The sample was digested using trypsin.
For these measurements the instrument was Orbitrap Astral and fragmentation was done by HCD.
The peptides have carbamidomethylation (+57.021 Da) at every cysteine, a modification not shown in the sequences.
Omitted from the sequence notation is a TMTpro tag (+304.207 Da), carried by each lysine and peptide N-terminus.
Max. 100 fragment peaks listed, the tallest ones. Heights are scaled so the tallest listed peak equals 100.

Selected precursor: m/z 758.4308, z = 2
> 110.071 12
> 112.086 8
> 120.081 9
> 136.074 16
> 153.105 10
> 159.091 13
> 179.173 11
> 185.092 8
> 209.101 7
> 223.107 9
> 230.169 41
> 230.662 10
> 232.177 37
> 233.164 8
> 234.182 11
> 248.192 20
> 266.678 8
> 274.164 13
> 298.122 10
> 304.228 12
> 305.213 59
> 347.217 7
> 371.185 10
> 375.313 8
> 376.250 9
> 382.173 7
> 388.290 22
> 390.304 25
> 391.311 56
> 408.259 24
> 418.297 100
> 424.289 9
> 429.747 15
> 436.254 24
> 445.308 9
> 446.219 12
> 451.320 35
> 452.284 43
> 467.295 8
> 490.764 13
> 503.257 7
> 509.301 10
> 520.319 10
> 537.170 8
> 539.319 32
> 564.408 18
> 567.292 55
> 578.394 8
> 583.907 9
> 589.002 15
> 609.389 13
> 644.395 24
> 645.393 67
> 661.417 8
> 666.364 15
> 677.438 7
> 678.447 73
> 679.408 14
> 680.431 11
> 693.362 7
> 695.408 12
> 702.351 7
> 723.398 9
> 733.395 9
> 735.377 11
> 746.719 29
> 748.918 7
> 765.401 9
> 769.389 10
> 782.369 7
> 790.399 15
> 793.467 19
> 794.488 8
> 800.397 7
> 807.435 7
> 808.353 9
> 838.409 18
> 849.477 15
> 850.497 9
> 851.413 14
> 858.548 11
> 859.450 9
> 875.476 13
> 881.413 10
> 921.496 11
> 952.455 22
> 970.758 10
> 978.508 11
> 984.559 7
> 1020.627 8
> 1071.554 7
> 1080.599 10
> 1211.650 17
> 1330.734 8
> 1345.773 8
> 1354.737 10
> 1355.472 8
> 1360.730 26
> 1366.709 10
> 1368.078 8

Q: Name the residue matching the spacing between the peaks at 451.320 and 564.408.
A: The observed gap, 113.088, agrees with the residue mass of leucine or isoleucine (L/I), 113.084.

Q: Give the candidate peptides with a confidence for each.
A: MMVGN(+0.98)NLK [99%]

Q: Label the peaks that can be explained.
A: 305.213 (whole tag), 408.259 (a1), 436.254 (b1), 451.320 (y1), 564.408 (y2), 567.292 (b2), 661.417 (y3-NH3), 666.364 (b3), 678.447 (y3), 723.398 (b4), 793.467 (y4), 838.409 (b5), 850.497 (y5), 952.455 (b6), 1080.599 (y7)

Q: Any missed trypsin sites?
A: The peptide contains none.

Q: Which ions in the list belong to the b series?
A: b1, b2, b3, b4, b5 and b6.

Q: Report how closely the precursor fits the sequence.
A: By calculation the m/z is 758.4296, which means an error of +1.6 ppm.